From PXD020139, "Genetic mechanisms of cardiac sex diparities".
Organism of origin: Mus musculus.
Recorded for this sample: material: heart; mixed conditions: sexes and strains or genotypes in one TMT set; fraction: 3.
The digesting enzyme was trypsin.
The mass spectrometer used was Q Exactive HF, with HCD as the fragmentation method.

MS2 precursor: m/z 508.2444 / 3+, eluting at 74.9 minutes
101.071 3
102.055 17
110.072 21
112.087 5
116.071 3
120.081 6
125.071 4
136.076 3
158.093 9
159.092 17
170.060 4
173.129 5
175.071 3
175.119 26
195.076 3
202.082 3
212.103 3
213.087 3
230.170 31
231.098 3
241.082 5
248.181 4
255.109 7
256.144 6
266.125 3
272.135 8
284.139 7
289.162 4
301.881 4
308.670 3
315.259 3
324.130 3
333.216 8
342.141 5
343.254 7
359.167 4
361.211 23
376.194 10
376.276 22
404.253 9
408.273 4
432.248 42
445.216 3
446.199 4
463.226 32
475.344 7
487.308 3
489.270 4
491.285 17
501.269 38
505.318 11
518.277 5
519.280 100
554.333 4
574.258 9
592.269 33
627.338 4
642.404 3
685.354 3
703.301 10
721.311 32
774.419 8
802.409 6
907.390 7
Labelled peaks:
* 102.055 = E immonium
* 112.087 = R-17 immonium
* 158.093 = y(1)-17
* 159.092 = W immonium
* 175.071 = int. SS
* 175.119 = y(1)
* 202.082 = int. SN
* 230.170 = tag ion
* 256.144 = int. PW-28
* 272.135 = y(2)-17
* 284.139 = int. PW
* 289.162 = y(2)
* 333.216 = a(1)
* 359.167 = y(3)-17
* 361.211 = b(1)
* 376.194 = y(3)
* 404.253 = a(2)
* 432.248 = b(2)
* 445.216 = y(4)-18
* 446.199 = y(4)-17
* 463.226 = y(4)
* 491.285 = a(3)
* 501.269 = b(3)-18
* 519.280 = b(3)
* 574.258 = y(5)-18
* 592.269 = y(5)
* 703.301 = y(6)-18
* 721.311 = y(6)
* 774.419 = a(5)
* 802.409 = b(5)
* 907.390 = y(7)
Putative peptide: [TMT6plex]-MASPWEESSNR (99%)
Molecular formula: C61[13C]4H100N17[15N]O22S; Calculated mass: 1521.7085 Da; Mass error: +1.9 ppm; Share of listed intensity explained: 76%; Backbone bonds with an ion: 10 of 10; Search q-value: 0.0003; Protein: Palmdelphin (Palmd, Q9JHU2); Position in protein: 347-357; Species: Mus musculus; Precursor neutral mass: 1521.711 Da